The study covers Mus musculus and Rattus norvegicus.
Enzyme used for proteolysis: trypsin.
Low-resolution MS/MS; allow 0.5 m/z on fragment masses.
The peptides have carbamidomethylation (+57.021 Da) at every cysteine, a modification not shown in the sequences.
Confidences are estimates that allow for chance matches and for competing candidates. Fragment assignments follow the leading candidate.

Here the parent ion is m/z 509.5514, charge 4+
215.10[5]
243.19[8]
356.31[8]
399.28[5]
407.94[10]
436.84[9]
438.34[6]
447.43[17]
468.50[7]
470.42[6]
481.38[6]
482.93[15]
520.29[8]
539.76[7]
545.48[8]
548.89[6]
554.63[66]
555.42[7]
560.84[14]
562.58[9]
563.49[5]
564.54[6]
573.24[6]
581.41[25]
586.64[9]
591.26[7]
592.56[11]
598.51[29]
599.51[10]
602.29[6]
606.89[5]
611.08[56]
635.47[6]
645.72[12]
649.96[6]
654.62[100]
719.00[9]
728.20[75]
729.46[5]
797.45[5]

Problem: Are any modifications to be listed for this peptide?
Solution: No, nothing to report.

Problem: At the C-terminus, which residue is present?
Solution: That is lysine (K).

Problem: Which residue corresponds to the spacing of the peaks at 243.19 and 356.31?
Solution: It works out to 113.12, which fits leucine or isoleucine (L/I) (residue mass 113.08).

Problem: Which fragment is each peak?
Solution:
447.43,y7(2+)
554.63,y9(2+) +VD
611.08,y10(2+) +I
407.94,y10(3+)
654.62,y11(2+) +S
436.84,y11(3+)
728.20,y12(2+) +F
560.84,y14(3+) +PQ
598.51,y15(3+) +L
243.19,b2 +IE
356.31,b3 +L
581.41,b5 +PQ
719.00,y12-18(2+)
797.45,b7-18
215.10,a2

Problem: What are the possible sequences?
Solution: IELPQFSIVDYKLITKK, very high, 99%

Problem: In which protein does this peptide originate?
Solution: Gamma-aminobutyric acid receptor subunit beta-2 (Gabrb2, P63137, Mus musculus), residues 205 to 221 (other genes whose proteins hold it: 2).

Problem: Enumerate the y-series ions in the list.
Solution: y7, y9, y10, y11, y12, y14 and y15.